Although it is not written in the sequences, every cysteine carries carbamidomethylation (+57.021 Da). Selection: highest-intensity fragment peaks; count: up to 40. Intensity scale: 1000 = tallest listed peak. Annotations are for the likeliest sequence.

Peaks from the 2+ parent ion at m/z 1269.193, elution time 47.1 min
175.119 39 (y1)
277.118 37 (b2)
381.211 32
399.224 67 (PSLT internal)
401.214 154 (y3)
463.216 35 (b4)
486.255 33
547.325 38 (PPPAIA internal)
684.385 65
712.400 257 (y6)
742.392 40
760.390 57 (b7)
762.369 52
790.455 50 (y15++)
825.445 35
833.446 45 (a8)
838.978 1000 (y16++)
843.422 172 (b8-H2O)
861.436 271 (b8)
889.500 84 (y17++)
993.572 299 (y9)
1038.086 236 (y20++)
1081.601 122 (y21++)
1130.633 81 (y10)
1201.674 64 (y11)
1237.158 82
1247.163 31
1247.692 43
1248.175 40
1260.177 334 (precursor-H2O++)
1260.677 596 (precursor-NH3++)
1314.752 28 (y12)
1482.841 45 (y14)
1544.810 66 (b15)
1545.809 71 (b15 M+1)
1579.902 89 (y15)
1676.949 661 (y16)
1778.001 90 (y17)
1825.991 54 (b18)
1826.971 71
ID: EFVSPSLTPPPAIAHPALPTIPER
Reliability: almost certain
Next best: none found
Formula: C118H185N29O33 | Share of listed intensity explained: 91% | Order not shown by the fragments: E1-F2, P5-L7, P11-A12, P16-L18, P19-I21, P22-E23

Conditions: The sample: run type: standard. The technique used to fragment the peptides was HCD. Material: synthetic peptides.